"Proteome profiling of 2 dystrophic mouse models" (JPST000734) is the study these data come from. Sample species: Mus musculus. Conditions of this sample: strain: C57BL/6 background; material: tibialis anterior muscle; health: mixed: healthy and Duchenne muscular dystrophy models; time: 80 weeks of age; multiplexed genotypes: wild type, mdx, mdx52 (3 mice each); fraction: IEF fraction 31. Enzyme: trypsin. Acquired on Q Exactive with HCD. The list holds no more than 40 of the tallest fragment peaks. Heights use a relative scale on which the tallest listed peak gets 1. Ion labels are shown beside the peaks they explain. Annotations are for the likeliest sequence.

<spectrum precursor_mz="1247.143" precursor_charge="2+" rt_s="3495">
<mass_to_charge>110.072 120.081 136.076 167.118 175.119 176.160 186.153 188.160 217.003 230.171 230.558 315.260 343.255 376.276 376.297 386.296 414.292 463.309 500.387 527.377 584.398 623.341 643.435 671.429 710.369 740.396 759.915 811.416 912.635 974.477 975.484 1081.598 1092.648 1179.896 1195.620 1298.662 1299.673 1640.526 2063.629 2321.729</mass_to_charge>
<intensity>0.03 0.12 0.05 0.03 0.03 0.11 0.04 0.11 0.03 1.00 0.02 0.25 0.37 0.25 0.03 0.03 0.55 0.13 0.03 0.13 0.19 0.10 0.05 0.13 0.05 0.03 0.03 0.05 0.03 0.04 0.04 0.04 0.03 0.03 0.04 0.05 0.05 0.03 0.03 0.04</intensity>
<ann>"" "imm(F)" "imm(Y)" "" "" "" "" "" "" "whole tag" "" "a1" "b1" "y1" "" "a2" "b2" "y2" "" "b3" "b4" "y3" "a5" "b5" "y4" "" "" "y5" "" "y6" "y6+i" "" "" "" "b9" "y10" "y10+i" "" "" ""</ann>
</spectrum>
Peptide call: (tmt)-LALGSFFDDGPGIYTSC(cam)SK(tmt)
Probability correct: 0.99
Mods: a TMT 6/10/11-plex tag on the N-terminus, carbamidomethylation on C17 and a TMT 6/10/11-plex tag on K19; Elemental formula: C107[13C]8H175N23[15N]2O34S; Intensity explained: 83%; Precursor neutral mass: 2492.271 Da; Order not fixed by the main ion series: F6-D9, G10-I13